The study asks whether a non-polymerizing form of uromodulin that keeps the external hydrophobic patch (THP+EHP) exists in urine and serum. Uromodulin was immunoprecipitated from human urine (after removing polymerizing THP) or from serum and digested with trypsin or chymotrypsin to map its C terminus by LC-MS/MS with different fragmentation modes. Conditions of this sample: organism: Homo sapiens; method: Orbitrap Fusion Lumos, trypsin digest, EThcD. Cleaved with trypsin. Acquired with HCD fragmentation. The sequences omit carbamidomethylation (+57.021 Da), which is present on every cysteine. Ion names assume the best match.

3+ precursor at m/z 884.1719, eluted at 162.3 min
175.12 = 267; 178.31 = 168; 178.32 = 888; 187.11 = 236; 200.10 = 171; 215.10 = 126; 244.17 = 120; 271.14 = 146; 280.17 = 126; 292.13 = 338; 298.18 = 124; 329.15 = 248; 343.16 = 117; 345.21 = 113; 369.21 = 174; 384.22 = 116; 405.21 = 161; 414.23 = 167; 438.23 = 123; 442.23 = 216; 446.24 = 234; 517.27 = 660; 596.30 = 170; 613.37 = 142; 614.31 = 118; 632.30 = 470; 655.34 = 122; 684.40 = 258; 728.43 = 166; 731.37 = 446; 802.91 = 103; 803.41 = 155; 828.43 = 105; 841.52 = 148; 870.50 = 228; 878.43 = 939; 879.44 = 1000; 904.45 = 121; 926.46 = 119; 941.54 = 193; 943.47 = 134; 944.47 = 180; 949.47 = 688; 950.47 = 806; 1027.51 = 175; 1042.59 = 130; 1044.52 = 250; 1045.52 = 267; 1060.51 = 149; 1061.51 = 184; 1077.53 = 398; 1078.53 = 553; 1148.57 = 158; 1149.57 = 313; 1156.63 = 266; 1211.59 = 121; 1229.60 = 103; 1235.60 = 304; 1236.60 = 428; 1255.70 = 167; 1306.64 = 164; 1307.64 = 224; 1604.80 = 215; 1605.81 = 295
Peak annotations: y(2) +PK 244.17, y(7) 613.37, y(8) +A 684.40, y(10) +SV 870.50, y(11) +A 941.54, y(12) +T 1042.59, y(13) +N 1156.63, y(14) +V 1255.70, b(2) +YQ 292.13, b(3) +L 405.21, b(6) +PLL 728.43, b(7) +L 841.52, y(3)-NH3 298.18, y(4)-NH3 369.21
Peptide call: YQLPLLLAQGGGAIVNTASVAGLGAAPK [90%]
PTMs: none
Elemental formula: C120H200N32O35
Theoretical neutral mass: 2649.4854 Da
Explained intensity: 16%
Backbone bonds with an ion: 12 of 27
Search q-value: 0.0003
Likely also present: DVGGLTASEITPSLASAQAFVDAGVDR/3 at m/z 883.11, with y(1) 175.12, b(2) 215.10, b(4) 329.15, b(5) 442.23, y(4) 446.24, y(5) 517.27, b(7) 614.31, y(6) 632.30, y(7) 731.37, y(8) 878.43, b(10) 943.47, y(9) 949.47, b(11) 1044.52, y(10) 1077.53, y(11) 1148.57, y(12) 1235.60, y(13) 1306.64